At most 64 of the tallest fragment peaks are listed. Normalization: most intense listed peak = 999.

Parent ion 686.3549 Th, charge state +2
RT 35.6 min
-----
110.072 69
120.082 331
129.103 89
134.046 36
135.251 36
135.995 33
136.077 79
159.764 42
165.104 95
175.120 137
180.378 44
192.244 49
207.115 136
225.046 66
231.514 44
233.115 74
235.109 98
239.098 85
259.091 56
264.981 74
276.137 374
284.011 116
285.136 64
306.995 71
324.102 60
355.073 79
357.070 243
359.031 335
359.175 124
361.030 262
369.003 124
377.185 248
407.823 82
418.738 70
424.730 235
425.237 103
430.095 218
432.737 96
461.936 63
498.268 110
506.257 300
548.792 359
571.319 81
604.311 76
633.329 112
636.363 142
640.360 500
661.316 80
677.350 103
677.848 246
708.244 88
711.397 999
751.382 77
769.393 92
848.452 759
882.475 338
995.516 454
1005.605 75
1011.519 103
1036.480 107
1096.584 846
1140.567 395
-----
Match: FQTFHASLQHR
Confidence: 99%
Modified residues: none | Molecular formula: C62H90N20O16 | Calculated monoisotopic mass: 1370.6844 Da | Protein: Archaemetzincin-1 (AMZ1, Q400G9) | Order taken from the database: F1-Q2, S7-H10
Fragment ions: 110.072 (immonium H), 120.082 (immonium F), 175.120 (y1), 276.137 (b2), 285.136 (FH internal), 359.175 (b3-H2O), 377.185 (b3), 424.730 (y7++), 498.268 (y8++), 548.792 (y9++), 604.311 (y10-NH3++), 640.360 (y5), 661.316 (b5), 677.350 (prec-H2O++), 677.848 (prec-NH3++), 711.397 (y6), 848.452 (y7), 995.516 (y8), 1096.584 (y9)

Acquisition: Origin (species): Homo sapiens. Fragmentation method: HCD.